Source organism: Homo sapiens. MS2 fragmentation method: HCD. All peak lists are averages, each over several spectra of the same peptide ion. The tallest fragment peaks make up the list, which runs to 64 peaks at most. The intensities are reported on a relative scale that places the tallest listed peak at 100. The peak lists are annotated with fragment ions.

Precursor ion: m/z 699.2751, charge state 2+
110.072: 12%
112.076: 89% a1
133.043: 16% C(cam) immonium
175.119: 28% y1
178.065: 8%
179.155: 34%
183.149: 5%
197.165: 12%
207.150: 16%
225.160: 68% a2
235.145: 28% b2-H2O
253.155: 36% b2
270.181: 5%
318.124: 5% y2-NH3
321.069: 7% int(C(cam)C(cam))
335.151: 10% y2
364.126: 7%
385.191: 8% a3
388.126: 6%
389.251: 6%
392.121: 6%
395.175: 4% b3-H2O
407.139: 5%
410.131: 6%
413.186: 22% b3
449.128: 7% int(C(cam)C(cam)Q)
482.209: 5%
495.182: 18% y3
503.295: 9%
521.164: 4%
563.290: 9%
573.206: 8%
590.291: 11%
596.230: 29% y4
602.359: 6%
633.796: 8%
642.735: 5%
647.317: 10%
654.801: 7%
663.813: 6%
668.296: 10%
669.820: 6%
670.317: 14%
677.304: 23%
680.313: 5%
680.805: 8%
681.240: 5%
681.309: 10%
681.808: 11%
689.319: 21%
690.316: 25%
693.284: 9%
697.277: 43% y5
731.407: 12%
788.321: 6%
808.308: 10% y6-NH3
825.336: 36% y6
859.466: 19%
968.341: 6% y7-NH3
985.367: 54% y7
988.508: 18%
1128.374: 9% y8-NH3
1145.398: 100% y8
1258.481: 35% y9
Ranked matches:
#1 (ac)-PLC(cam)C(cam)QTTC(cam)C(cam)R (almost certain)
PTMs: acetylation on the N-terminus, carbamidomethylation on C3, carbamidomethylation on C4, carbamidomethylation on C8 and carbamidomethylation on C9 | Molecular formula: C52H88N18O19S4 | Theoretical neutral mass: 1396.5356 Da | Matched intensity: 62% | Protein match: Keratin-associated protein 4-1 (KRTAP4-1, Q9BYQ7) | Residues: 124-133 | Organism: Homo sapiens